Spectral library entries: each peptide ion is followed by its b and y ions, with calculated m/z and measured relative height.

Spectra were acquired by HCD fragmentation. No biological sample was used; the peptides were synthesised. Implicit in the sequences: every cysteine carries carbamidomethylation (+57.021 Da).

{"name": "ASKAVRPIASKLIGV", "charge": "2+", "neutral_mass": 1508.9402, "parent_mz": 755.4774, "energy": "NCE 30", "Mz": [175.108,287.171,288.192,358.208,401.276,447.780,457.277,529.371,555.343,611.885,612.395,613.378,616.403,668.427,687.440,696.938,823.515,894.552,897.577,981.584,1053.678,1109.679,1152.746,1222.763,1223.783], "RelativeIntensity": [1,2,6,4,3,1,3,2,39,100,48,7,2,90,1,19,7,7,2,6,2,12,2,8,6], "ion": ["y2","b3","y3","b4","y4","b9^2","b5","y5","b11^2","b12^2","y12^2","b6","y6","b13^2","y7","b14^2","b8","b9","y9","b10","y10","b11","y11","b12","y12"]}

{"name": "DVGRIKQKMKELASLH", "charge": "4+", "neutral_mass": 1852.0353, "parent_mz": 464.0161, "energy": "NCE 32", "Mz": [156.077,215.103,269.161,270.661,356.193,395.569,399.229,427.230,428.225,438.583,528.797,540.314,541.309,546.987,580.010,592.850,657.372,669.404,792.948,797.463,928.492], "RelativeIntensity": [100,6,6,3,12,2,2,22,6,6,8,12,16,71,6,5,5,7,4,6,2], "ion": ["y1","b2","y2","y5^2","y3","b10^3","y7^2","y4","b4","b11^3","y9^2","y5","b5","y14^3","y15^3","b10^2","b11^2","b6","b14^2","b7","y8"]}

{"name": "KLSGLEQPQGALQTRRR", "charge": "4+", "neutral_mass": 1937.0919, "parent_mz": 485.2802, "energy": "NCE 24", "Mz": [175.119,242.186,314.687,329.218,378.716,386.240,394.899,415.259,427.243,437.585,450.778,479.289,480.599,499.324,543.318,566.312,591.844,604.006,628.366,655.874,756.425], "RelativeIntensity": [2,2,6,1,5,3,64,2,2,2,3,41,1,14,13,5,100,5,20,3,18], "ion": ["y1","b2","b6^2","b3","b7^2","b4","y10^3","y6^2","b8^2","y11^3","y7^2","y8^2","y12^3","b5","y9^2","y15^3","y10^2","y16^3","b6","y11^2","b7"]}

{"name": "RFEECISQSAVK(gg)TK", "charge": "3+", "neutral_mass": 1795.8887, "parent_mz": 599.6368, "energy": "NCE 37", "Mz": [147.113,248.160,433.219,461.708,490.298,562.262,589.367,660.404,722.293,747.436,835.377,875.495,922.409,962.527], "RelativeIntensity": [17,10,17,12,37,50,35,19,100,45,27,8,17,16], "ion": ["y1","y2","b3","b7^2","y3","b4","y4","y5","b5","y6","b6","y7","b7","y8"]}

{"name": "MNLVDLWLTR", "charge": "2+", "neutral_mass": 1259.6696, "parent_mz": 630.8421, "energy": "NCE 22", "Mz": [175.119,246.091,276.167,359.175,389.251,458.243,508.300,565.322,573.270,575.330,686.354,688.414,803.441,872.433,902.509,985.518,1015.594,1086.565,1129.636], "RelativeIntensity": [5,63,13,60,15,23,7,6,8,26,6,16,100,5,73,4,53,1,13], "ion": ["y1","b2","y2","b3","y3","b4","y8^2","y9^2","b5","y4","b6","y5","y6","b7","y7","b8","y8","b9","y9"]}

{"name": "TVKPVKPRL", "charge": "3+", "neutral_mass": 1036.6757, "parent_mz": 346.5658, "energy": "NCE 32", "Mz": [193.132,201.123,288.203,329.218,355.240,385.256,419.287,426.271,513.351,525.340,612.419,709.472], "RelativeIntensity": [6,4,5,1,38,100,13,3,33,2,22,67], "ion": ["y3^2","b2","y2","b3","y6^2","y3","y7^2","b4","y4","b5","y5","y6"]}

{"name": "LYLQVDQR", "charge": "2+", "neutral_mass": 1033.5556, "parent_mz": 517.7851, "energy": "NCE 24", "Mz": [175.119,277.155,303.178,323.169,379.711,390.239,418.204,461.243,517.273,617.366,645.331,732.393,758.416,921.479], "RelativeIntensity": [2,65,22,1,25,13,15,8,34,3,57,3,100,14], "ion": ["y1","b2","y2","y5^2","y6^2","b3","y3","y7^2","y4","b5","y5","b6","y6","y7"]}

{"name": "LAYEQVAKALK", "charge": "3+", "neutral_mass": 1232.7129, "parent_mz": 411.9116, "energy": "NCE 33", "Mz": [147.113,185.128,260.197,265.687,315.221,331.234,379.250,443.771,459.329,525.303,530.366,560.822,629.434,757.493,886.536], "RelativeIntensity": [71,32,39,6,5,46,13,13,35,17,96,15,100,73,43], "ion": ["y1","b2","y2","y5^2","y6^2","y3","y7^2","y8^2","y4","y9^2","y5","y10^2","y6","y7","y8"]}

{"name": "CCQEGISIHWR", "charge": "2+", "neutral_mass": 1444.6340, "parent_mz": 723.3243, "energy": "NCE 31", "Mz": [175.119,321.069,361.198,449.127,498.257,499.264,563.294,578.170,611.341,635.191,643.309,698.373,811.457,868.479,997.521,1125.580,1285.611], "RelativeIntensity": [31,59,51,31,72,19,2,12,20,11,3,100,22,100,67,60,5], "ion": ["y1","b2","y2","b3","y3","y8^2","y9^2","b4","y4","b5","y10^2","y5","y6","y7","y8","y9","y10"]}

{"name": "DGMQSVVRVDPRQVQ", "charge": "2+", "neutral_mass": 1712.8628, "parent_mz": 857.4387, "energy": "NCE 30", "Mz": [147.076,627.357,784.404,799.925,972.493,1087.520], "RelativeIntensity": [2,100,1,10,7,77], "ion": ["y1","y5","b14^2","y14^2","b9","b10"]}

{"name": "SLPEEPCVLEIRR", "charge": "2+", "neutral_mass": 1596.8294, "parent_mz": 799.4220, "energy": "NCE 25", "Mz": [175.119,201.123,298.176,331.220,427.219,444.304,521.795,556.261,573.347,586.316,686.431,699.364,755.906,785.499,1042.583,1154.540,1397.721,1423.725], "RelativeIntensity": [16,4,1,2,1,14,67,3,2,34,2,100,4,1,13,3,3,8], "ion": ["y1","b2","b3","y2","b4","y3","y8^2","b5","y4","y9^2","y5","y11^2","y12^2","y6","y8","b10","y11","b12"]}